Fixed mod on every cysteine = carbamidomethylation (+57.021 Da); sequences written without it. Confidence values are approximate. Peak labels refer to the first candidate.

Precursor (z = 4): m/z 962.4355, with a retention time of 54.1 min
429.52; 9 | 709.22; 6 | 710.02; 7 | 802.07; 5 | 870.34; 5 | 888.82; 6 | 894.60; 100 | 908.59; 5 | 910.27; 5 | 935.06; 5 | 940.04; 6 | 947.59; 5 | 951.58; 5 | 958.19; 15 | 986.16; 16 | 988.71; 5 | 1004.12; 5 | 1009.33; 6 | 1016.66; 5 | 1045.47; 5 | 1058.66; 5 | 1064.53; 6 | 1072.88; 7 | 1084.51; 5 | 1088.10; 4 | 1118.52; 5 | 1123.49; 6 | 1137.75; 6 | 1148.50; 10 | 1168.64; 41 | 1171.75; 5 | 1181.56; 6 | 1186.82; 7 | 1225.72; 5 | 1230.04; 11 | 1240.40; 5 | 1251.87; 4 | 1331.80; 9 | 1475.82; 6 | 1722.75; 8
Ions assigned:
- 894.60: b8
- 1168.64: y10 or b11
- 958.19: p-18(4+)
- 1722.75: b15
- 940.04: b16(2+)
- 951.58: b9
- 908.59: y8
Hits:
  IPRQVGQDGCGYFEDRRPSANCDPYAVTEAMMR (90%)
Monoisotopic mass: 3845.7131 Da
Mass error: -0.0 ppm
Matched intensity: 47%
Backbone bonds with an ion: 5 of 32
Protein: Glutamine synthetase (LOC110087437, A0A6J0UVP6)
Measured neutral mass: 3845.713 Da

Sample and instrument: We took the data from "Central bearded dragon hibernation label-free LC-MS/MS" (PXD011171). Organism of origin: Pogona vitticeps. Proteolysis was carried out with trypsin. These spectra were measured on Orbitrap Fusion Lumos. Fragments were measured at unit resolution, so match them within 0.5 m/z.